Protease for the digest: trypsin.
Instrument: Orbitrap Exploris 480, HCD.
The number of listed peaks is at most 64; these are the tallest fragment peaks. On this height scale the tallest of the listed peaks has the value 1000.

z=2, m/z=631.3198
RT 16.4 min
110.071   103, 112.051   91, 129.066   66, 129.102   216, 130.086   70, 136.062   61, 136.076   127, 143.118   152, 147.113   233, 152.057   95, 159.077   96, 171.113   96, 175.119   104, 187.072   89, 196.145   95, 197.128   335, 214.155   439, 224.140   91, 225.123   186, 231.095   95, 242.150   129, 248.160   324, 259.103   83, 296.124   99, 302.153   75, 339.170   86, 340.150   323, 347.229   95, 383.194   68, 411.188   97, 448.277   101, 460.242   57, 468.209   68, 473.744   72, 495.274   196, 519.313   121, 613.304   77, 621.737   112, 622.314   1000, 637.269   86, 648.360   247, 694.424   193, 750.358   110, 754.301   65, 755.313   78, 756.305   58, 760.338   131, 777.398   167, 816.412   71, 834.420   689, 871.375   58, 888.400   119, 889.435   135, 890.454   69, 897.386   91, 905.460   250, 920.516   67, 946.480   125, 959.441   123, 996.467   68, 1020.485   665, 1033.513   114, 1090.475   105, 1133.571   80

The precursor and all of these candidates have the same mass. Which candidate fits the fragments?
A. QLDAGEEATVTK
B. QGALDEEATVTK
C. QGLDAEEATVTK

Option A, QLDAGEEATVTK. Matched b and y ions per candidate: 12 for A, 8 for B and 8 for C.

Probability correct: 0.99
What each peak is:
129.07	int AG
129.10	y1-18
130.09	y1-17
147.11	y1
159.08	int DA-28
187.07	int DA
214.16	a2
224.14	b2-18
225.12	b2-17
242.15	b2
248.16	y2
339.17	b3-18
340.15	b3-17
347.23	y3
411.19	b4-17
448.28	y4
468.21	b5-17
519.31	y5
622.31	p-18^2+
648.36	y6
777.40	y7
816.41	y8-18
834.42	y8
905.46	y9
996.47	b10-18
1020.49	y10
1133.57	y11